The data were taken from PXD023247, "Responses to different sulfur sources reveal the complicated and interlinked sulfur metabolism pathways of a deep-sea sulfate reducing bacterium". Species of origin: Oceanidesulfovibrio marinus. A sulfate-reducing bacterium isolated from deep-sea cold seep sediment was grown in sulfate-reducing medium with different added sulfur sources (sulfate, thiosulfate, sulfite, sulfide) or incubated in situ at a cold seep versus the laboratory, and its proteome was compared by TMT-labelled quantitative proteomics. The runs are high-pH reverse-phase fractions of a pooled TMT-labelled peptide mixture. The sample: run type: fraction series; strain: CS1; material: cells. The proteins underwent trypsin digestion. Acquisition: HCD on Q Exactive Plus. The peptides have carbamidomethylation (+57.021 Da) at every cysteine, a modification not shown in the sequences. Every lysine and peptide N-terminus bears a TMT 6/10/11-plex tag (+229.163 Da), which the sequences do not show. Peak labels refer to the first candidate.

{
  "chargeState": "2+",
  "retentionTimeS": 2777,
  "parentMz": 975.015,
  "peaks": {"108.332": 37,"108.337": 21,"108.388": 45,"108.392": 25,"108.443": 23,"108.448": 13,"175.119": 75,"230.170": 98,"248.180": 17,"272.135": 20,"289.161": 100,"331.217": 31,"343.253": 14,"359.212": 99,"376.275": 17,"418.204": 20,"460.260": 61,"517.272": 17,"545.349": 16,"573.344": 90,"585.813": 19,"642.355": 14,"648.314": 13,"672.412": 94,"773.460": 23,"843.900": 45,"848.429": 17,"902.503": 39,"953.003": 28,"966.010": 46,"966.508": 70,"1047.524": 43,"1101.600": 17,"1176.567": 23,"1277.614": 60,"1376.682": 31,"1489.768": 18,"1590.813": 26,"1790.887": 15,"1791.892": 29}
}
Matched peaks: 175.119 y1, 289.161 y2, 418.204 y3, 517.272 y4, 648.314 y5, 848.429 y7, 1047.524 y9, 1176.567 y10, 1277.614 y11, 1376.682 y12, 1489.768 y13, 1590.813 y14, 359.212 b1, 460.260 b2, 573.344 b3, 672.412 b4, 773.460 b5, 902.503 b6, 1101.600 b8, 272.135 y2-NH3, 331.217 a1, 545.349 a3, 966.010 precursor-H2O++, 966.508 precursor-NH3++, 230.170 whole tag
Candidate: ETLVTEAQSLMVENR
Reliability: 0.99
PTMs: only the fixed ones; Chemical formula: C79[13C]4H142N21[15N]O29S; Protein match: Acetoin utilization protein (DQK91_17245, A0A6P1ZGC8); Protein positions: 19-33; Observed mass: 1948.015 Da